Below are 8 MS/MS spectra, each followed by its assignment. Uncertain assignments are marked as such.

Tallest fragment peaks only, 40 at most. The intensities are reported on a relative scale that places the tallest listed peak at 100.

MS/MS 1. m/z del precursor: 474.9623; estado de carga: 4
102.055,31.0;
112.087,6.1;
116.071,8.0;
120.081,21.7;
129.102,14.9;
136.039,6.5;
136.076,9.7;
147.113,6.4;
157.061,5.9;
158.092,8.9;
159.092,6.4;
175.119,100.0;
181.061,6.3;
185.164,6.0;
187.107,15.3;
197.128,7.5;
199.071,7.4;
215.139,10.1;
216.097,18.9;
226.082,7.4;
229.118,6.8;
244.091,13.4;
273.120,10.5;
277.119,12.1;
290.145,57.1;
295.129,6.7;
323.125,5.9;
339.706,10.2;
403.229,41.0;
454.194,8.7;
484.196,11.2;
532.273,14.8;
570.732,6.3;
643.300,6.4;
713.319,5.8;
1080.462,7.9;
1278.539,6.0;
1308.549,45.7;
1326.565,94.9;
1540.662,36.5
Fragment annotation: [(175.12, "y1"), (290.15, "y2"), (403.23, "y3"), (532.27, "y4"), (1326.57, "y11"), (713.32, "y12^2"), (1540.66, "y13"), (244.09, "b2"), (158.09, "y1-NH3"), (273.12, "y2-NH3"), (643.30, "y5-NH3"), (570.73, "y9-H2O^2"), (1308.55, "y11-H2O"), (226.08, "b2-H2O"), (454.19, "b4-H2O"), (216.10, "a2"), (197.13, "internal-VP"), (229.12, "internal-ID"), (102.06, "imm(E)"), (112.09, "imm(R-NH3)")]
First choice: NEIDVPASMLEQEIDR with a calcium ion in place of two protons (+37.947 Da); the site is not settled (0.90)

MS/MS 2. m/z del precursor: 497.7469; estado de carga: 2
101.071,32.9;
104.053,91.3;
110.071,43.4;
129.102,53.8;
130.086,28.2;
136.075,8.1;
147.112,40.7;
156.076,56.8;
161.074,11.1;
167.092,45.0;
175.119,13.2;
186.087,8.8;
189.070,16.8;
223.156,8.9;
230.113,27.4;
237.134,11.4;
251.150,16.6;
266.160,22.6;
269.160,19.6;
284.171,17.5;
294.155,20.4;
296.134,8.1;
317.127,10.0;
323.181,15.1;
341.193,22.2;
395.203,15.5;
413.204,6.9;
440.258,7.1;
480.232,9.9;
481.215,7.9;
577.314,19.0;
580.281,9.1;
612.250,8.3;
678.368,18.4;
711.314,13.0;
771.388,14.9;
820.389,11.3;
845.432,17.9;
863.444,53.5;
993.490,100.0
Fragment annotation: [(147.11, "y1"), (341.19, "y2"), (440.26, "y3"), (577.31, "y4"), (678.37, "y5"), (863.44, "y7"), (189.07, "b2"), (317.13, "b3"), (129.10, "y1-H2O"), (130.09, "y1-NH3"), (323.18, "y2-H2O"), (395.20, "y6-NH3^2"), (845.43, "y7-H2O"), (161.07, "a2"), (186.09, "internal-GQ"), (230.11, "internal-QT"), (237.13, "internal-HV"), (266.16, "internal-VH[Carbamidomethyl]-CO"), (294.16, "internal-VH[Carbamidomethyl]"), (101.07, "imm(Q)"), (104.05, "imm(M)"), (110.07, "imm(H)")]
First choice: MGQTHVH[Carbamidomethyl]K (0.45); else MGQTH[Carbamidomethyl]VHK (0.30)

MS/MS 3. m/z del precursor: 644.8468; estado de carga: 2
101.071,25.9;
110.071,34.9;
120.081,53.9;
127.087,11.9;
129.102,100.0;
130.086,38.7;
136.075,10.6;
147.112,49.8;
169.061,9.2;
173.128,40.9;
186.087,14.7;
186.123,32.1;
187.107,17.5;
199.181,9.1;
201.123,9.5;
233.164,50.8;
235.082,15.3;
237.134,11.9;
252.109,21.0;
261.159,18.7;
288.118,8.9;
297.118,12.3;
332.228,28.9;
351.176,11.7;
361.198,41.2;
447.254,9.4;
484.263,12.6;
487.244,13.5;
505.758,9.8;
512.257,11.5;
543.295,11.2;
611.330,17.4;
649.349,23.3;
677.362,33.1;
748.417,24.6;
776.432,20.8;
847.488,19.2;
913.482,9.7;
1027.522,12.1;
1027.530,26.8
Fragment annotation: [(147.11, "y1"), (332.23, "y3"), (447.25, "y4"), (677.36, "y6"), (776.43, "y7"), (913.48, "y8"), (1027.53, "y9"), (261.16, "b2"), (512.26, "b4"), (611.33, "b5"), (129.10, "y1-H2O"), (130.09, "y1-NH3"), (505.76, "y9-NH3^2"), (233.16, "a2"), (484.26, "a4"), (186.12, "internal-GK"), (237.13, "internal-HV"), (252.11, "internal-NH"), (351.18, "internal-NHV"), (110.07, "imm(H)"), (120.08, "imm(F)")]
First choice: FINHVMVDGKK at M+1 (0.99)
Modifications: none; Calculated mass: 1286.6805 Da; Explained intensity: 65%; Cleavages seen: 7 of 10

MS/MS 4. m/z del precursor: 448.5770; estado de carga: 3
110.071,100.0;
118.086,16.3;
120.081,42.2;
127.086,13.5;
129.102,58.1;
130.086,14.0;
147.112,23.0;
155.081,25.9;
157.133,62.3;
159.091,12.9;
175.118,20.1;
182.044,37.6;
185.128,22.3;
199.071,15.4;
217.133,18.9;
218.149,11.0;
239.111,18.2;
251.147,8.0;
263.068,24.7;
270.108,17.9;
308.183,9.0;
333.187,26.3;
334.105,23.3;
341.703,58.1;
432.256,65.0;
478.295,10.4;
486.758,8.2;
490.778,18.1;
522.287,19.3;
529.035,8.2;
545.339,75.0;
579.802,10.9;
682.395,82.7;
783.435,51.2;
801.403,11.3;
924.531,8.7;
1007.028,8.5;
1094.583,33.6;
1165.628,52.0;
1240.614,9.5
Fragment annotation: [(175.12, "y1"), (333.19, "y3"), (432.26, "y4"), (545.34, "y5"), (682.40, "y6"), (341.70, "y6^2"), (783.44, "y7"), (522.29, "y9^2"), (579.80, "y10^2"), (185.13, "b2"), (1165.63, "y11-CH4SO"), (157.13, "a2"), (239.11, "internal-TH"), (263.07, "internal-DM[Oxidation]"), (334.11, "internal-ADM[Oxidation]"), (110.07, "imm(H)")]
First choice: LADM[Oxidation]LTHLVSAR at M+1 (0.99)
Modifications: oxidation on M4; Calculated mass: 1341.7075 Da; Explained intensity: 62%; Cleavages seen: 8 of 11

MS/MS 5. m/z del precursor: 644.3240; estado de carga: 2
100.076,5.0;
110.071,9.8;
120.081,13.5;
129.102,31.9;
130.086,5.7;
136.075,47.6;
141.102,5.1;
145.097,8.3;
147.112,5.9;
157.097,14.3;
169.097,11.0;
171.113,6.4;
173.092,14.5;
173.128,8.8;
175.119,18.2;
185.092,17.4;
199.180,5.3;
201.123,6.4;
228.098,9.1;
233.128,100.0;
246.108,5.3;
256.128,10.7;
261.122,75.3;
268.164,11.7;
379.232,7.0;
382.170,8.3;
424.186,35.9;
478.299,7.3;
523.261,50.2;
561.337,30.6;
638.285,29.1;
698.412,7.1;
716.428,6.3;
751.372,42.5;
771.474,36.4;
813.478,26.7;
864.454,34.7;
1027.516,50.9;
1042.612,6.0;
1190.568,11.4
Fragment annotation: [(175.12, "y1"), (523.26, "y5"), (638.29, "y6"), (751.37, "y7"), (864.45, "y8"), (1027.52, "y9"), (1190.57, "y10"), (261.12, "b2"), (424.19, "b3"), (233.13, "a2"), (136.08, "imm(Y)")]
First choice: PYYILDAYGGR (0.99)
Modifications: none; Calculated mass: 1286.6295 Da; Explained intensity: 59%; Cleavages seen: 7 of 10

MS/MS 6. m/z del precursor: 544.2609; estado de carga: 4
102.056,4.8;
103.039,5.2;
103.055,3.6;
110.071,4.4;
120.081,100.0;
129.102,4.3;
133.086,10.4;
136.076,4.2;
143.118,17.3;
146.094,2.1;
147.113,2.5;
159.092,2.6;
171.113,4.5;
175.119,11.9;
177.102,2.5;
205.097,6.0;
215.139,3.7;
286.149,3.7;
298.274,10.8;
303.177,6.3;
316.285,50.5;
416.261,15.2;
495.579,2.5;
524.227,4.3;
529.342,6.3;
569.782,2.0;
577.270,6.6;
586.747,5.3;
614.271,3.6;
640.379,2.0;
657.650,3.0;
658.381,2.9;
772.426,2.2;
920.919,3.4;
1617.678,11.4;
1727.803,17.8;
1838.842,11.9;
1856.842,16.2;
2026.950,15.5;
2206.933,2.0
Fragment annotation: [(175.12, "y1"), (303.18, "y2"), (416.26, "y3"), (529.34, "y4"), (658.38, "y5"), (772.43, "y6"), (1727.80, "y15"), (1856.84, "y16"), (2026.95, "y18"), (205.10, "b2"), (286.15, "y2-NH3"), (640.38, "y5-H2O"), (1838.84, "y16-H2O"), (177.10, "a2"), (143.12, "internal-GL-CO"), (171.11, "internal-GL"), (102.06, "imm(E)"), (120.08, "imm(F)")]
First choice: FGLEGGESFIPMVNEIIQR plus a calcium ion in place of two protons (+37.947 Da), site not determined (0.90)

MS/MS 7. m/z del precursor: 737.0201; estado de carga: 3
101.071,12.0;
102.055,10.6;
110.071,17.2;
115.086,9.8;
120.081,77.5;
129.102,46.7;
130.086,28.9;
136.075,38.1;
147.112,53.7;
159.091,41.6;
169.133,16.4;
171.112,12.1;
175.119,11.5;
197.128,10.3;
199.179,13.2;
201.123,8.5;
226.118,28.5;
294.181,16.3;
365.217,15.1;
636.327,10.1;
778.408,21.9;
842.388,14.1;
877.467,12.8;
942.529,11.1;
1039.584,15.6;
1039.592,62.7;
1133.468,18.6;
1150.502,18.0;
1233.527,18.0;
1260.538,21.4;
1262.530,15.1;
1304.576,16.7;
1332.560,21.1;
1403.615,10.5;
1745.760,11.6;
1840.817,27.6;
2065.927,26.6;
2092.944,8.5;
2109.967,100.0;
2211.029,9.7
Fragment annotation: [(147.11, "y1"), (294.18, "y2"), (365.22, "y3"), (636.33, "y6"), (778.41, "y8"), (877.47, "y9"), (2109.97, "y20"), (197.13, "b2"), (1133.47, "b10"), (1332.56, "b12"), (129.10, "y1-H2O"), (130.09, "y1-NH3"), (2092.94, "y20-NH3"), (169.13, "a2"), (1304.58, "a12"), (171.11, "internal-AV"), (226.12, "internal-PQ"), (101.07, "imm(Q)"), (102.06, "imm(E)"), (120.08, "imm(F)")]
First choice: VPQTTPDEINQAVAAAAEAFK + a calcium ion in place of two protons (+37.947 Da) (site open) (0.40)

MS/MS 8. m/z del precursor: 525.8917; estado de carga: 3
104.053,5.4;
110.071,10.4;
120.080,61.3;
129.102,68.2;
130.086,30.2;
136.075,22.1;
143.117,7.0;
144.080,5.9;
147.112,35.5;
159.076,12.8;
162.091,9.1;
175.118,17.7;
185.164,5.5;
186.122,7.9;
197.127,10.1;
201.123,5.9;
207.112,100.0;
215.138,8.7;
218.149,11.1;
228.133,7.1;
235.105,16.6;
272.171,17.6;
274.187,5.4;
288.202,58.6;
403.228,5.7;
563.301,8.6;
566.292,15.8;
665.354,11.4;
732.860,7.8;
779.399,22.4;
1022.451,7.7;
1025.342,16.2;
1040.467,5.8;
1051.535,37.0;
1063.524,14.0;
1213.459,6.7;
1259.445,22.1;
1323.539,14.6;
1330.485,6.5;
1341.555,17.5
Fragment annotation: [(147.11, "y1"), (1040.47, "y9"), (1341.56, "y12"), (235.11, "b2"), (1259.45, "b11"), (1330.49, "b12"), (129.10, "y1-H2O"), (130.09, "y1-NH3"), (1022.45, "y9-H2O"), (1323.54, "y12-H2O"), (207.11, "a2"), (197.13, "internal-LT-H2O"), (215.14, "internal-LT"), (120.08, "imm(F)")]
First choice: SFADDLTQNNDAVK plus a calcium ion in place of two protons (+37.947 Da), site not determined (0.40)

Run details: Digestion protease: trypsin. Acquisition instrument: Q Exactive. The software merged each recognised isotope cluster into one peak at charge 1.